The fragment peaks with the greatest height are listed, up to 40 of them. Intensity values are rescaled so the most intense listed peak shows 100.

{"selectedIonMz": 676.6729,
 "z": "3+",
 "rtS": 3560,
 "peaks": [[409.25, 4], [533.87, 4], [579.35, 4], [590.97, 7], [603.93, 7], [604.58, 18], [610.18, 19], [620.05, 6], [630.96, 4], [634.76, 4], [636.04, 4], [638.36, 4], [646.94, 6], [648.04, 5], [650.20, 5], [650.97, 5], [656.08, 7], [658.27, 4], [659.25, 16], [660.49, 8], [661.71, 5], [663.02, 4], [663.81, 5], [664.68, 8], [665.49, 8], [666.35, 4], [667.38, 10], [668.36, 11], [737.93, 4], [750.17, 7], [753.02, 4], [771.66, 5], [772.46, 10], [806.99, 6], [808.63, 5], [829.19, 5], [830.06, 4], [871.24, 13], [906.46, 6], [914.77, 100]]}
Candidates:
- SLSQNYGVLKN(deam)DEGIAYR 40%
Neutral mass: 2026.997 Da
Peaks accounted for: y_3 at 409.25, y_9++ at 533.87, y_5 at 579.35, y_16+++ at 610.18, y_12-H2O++ at 659.25, y_12++ at 668.36, y_14++ at 806.99, y_15++ at 871.24, y_16++ at 914.77

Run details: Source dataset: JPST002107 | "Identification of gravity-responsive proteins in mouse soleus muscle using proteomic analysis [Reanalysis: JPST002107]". The sample under study is from Mus musculus. Conditions of this sample: strain: C57BL/6J; material: soleus muscle; treatment: hypergravity. The peptides result from digestion with trypsin. The instrument in this experiment was LTQ Orbitrap Elite. Fragment masses are of low resolution, good to about 0.5 m/z.